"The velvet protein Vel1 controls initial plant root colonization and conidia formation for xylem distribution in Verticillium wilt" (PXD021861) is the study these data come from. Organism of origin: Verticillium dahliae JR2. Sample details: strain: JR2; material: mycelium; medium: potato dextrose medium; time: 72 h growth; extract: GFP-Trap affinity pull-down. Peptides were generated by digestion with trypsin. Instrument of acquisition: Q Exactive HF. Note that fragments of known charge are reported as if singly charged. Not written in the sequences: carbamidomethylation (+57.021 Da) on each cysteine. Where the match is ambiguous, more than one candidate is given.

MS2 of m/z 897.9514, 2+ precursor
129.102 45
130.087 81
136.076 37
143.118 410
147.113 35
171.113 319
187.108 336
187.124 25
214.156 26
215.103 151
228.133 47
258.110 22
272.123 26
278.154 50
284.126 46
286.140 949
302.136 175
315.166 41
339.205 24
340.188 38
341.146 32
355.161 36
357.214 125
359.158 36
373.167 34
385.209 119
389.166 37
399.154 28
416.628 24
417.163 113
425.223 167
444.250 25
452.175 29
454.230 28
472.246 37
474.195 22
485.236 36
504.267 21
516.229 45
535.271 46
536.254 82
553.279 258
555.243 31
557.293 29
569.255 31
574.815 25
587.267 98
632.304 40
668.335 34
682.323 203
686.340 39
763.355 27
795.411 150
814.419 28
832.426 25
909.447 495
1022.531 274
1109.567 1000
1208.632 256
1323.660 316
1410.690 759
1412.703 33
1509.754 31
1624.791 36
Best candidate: GIDVSDVSINLEQFMK (prob. 99%)
Modified residues: none | Chemical formula: C78H127N19O27S | Error: +0.7 ppm | Matched intensity: 91% | Bond coverage: 14 of 15 | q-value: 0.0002
Peak labels: 129.102 [y1-H2O], 130.087 [y1-NH3], 143.118 [a2], 147.113 [y1], 171.113 [b2], 187.108 [int VS], 215.103 [int DV], 228.133 [int IN], 258.110 [int EQ], 278.154 [y2], 284.126 [int DVS-H2O], 286.140 [b3], 302.136 [int DVS], 315.166 [int SIN], 357.214 [a4], 385.209 [b4], 389.166 [int SDVS], 417.163 [int DVSD], 425.223 [y3], 454.230 [b5-H2O], 472.246 [b5], 485.236 [int NLEQ], 535.271 [y4-H2O], 536.254 [y4-NH3], 553.279 [y4], 569.255 [b6-H2O], 587.267 [b6], 668.335 [b7-H2O], 682.323 [y5], 686.340 [b7], 795.411 [y6], 909.447 [y7], 1022.531 [y8], 1109.567 [y9], 1208.632 [y10], 1323.660 [y11], 1410.690 [y12], 1509.754 [y13], 1624.791 [y14]